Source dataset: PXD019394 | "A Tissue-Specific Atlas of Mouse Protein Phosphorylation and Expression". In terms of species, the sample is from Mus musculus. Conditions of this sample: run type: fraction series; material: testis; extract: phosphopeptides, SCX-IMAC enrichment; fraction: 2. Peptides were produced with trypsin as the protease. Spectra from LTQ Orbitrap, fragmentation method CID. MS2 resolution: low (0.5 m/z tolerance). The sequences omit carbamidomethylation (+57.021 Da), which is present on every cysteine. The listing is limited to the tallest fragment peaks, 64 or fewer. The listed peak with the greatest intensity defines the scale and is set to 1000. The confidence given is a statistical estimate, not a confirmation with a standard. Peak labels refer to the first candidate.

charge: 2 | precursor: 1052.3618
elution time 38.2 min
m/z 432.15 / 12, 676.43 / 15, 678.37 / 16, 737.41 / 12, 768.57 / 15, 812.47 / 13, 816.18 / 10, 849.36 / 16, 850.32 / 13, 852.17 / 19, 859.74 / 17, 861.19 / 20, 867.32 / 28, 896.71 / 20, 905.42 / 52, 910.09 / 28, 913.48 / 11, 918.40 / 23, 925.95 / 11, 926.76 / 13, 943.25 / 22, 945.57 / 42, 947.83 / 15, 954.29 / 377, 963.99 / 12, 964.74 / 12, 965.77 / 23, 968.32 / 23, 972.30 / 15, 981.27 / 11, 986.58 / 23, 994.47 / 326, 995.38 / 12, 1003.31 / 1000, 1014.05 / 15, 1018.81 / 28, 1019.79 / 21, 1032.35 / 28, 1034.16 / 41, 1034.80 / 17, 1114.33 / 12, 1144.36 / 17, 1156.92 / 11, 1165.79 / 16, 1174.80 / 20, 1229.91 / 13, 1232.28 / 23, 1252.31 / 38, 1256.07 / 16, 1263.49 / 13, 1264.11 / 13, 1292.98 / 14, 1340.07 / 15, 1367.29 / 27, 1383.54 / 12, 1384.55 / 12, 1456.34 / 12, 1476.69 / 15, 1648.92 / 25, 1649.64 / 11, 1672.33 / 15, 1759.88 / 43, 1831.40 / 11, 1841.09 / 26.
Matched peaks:
mz,ion
1252.31,y10
1367.29,y11
910.09,y15^2+
954.29,y8-H2O
918.40,y16-H3PO4^2+
867.32,b9-H3PO4
1034.16,b10-H3PO4
1003.31,precursor-H3PO4^2+
Candidate: LGNGIS(+79.97)DDLS(+79.97)S(+79.97)EEDGEAR
Match confidence: 90%
Mods: phosphorylation on S6, phosphorylation on S10 and phosphorylation on S11
Formula: C73H121N22O44P3
Monoisotopic mass: 2102.7120 Da
Explained intensity: 55%
Bonds covered: 3 of 17
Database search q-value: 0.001
From protein: Protein PHTF1 (Phtf1, Q9QZ09)
Taxon: Mus musculus
Precursor neutral mass: 2102.709 Da